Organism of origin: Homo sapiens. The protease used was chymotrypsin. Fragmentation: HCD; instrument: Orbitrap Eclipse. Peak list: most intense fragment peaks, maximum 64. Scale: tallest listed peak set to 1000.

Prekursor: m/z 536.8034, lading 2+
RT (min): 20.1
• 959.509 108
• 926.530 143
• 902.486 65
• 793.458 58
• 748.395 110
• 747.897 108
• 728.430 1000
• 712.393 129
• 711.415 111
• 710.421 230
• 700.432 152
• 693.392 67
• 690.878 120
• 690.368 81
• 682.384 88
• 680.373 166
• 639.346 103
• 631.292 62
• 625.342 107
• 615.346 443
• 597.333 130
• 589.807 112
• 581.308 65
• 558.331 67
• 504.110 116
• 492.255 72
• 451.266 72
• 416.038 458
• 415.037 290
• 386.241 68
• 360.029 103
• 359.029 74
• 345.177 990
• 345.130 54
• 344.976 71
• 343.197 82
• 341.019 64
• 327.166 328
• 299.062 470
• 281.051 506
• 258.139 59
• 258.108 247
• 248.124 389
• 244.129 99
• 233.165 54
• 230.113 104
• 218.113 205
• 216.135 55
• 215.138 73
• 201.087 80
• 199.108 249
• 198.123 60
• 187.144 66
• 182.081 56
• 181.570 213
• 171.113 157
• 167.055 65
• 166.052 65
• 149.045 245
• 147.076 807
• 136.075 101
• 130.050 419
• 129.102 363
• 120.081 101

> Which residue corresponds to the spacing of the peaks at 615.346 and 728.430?
Peak-to-peak difference 113.084; matches leucine or isoleucine (L/I), residue mass 113.084.

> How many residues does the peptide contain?
10 residues long.

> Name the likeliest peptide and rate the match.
{"IGSKTQIPTQ": 0.99}

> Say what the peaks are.
728.430,b7
345.177,y3
147.076,y1
615.346,b6
130.050,y1-NH3
248.124,y2
327.166,y3-H2O
199.108,int PT
710.421,b7-H2O
171.113,b2
700.432,a7
926.530,b9
597.333,b6-H2O
959.509,y9
230.113,y2-H2O
343.197,int TQI
386.241,b4
902.486,y8
198.123,int SK-H2O
216.135,int SK

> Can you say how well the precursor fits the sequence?
Error -0.2 ppm vs. calculated m/z 536.8035.

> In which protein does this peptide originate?
Proteasome subunit alpha type-1 (PSMA1, P25786), residues 112 to 121.